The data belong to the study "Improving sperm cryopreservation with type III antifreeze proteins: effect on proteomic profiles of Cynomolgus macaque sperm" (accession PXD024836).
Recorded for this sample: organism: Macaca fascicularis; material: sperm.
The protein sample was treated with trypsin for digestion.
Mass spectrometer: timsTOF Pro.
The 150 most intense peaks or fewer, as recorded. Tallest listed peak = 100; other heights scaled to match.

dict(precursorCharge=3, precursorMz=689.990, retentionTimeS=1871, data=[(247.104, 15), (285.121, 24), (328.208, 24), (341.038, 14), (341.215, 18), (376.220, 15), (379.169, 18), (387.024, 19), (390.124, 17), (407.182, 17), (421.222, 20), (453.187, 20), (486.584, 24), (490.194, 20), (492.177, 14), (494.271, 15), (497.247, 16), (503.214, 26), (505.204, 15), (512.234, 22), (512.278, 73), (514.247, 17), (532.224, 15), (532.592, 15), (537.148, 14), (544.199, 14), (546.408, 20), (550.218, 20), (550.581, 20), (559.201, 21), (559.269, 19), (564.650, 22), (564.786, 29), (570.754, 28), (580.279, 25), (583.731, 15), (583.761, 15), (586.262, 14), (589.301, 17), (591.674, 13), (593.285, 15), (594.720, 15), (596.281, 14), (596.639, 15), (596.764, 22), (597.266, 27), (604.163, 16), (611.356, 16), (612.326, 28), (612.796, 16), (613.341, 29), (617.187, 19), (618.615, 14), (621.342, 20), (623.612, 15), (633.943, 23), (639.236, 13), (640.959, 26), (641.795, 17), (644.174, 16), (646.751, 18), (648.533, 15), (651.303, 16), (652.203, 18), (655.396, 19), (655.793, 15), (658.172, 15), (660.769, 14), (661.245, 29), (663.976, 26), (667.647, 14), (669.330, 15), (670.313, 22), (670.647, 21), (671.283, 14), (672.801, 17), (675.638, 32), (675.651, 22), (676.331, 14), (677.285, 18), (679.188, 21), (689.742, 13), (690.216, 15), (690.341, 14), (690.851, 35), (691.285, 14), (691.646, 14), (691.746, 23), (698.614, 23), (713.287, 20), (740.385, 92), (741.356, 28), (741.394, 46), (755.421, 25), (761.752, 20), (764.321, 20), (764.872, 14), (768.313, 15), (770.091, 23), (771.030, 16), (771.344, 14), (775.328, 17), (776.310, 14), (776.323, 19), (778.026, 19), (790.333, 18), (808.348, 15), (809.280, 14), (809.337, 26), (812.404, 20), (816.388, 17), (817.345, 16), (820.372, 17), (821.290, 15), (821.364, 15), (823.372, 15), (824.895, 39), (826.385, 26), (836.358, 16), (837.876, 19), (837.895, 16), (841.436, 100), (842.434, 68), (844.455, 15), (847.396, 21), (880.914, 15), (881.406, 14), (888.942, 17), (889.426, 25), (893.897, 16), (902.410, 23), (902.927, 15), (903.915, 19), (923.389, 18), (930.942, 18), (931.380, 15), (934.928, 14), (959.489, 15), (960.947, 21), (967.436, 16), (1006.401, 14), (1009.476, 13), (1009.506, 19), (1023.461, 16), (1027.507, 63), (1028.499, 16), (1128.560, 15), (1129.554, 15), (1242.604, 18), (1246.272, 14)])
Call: none found